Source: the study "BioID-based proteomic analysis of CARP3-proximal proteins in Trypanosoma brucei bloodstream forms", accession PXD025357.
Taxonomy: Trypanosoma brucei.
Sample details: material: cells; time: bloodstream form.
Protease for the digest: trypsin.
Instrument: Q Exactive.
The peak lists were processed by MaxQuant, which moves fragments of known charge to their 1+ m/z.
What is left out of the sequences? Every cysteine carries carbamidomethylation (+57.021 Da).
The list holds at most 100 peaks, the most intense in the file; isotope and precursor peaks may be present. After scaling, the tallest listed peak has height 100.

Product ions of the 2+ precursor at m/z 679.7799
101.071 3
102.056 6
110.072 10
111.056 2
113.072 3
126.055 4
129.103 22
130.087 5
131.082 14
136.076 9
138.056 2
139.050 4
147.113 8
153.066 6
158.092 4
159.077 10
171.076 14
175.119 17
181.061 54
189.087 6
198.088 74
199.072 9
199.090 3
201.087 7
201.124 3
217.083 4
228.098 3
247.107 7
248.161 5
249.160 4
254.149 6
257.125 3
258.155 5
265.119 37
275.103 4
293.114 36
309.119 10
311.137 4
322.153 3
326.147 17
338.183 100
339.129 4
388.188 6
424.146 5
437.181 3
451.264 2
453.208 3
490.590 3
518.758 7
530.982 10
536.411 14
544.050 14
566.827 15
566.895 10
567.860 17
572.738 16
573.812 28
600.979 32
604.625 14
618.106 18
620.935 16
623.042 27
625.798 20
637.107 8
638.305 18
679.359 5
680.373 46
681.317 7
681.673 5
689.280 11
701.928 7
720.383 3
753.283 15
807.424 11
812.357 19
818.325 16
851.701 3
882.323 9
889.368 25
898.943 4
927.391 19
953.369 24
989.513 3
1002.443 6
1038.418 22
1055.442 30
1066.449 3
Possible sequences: {"EYIAESNDDM[+15.9949]R": "high"}
Chemical formula: C54H83N15O24S | Calculated monoisotopic mass: 1357.5456 Da | Share of listed intensity explained: 20% | Cleavages seen: 7 of 10 | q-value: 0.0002 | Species: Trypanosoma brucei | Measured neutral mass: 1357.545 Da | Order taken from the database: E1-Y2, S6-D8
Assigned peaks:
| m/z | ion |
|---|---|
| 102.056 | a1 |
| 136.076 | Imm-Y |
| 158.092 | y1-NH3 |
| 175.119 | y1 |
| 258.155 | y2-CH4SO |
| 265.119 | a2 |
| 275.103 | b2-H2O |
| 293.114 | b2 |
| 322.153 | y2 |
| 388.188 | b3-H2O |
| 437.181 | y3 |
| 753.283 | y6 |
| 818.325 | y7-CH4SO |
| 882.323 | y7 |
| 889.368 | y8-CH4SO |
| 953.369 | y8 |
| 1002.443 | y9-CH4SO |
| 1066.449 | y9 |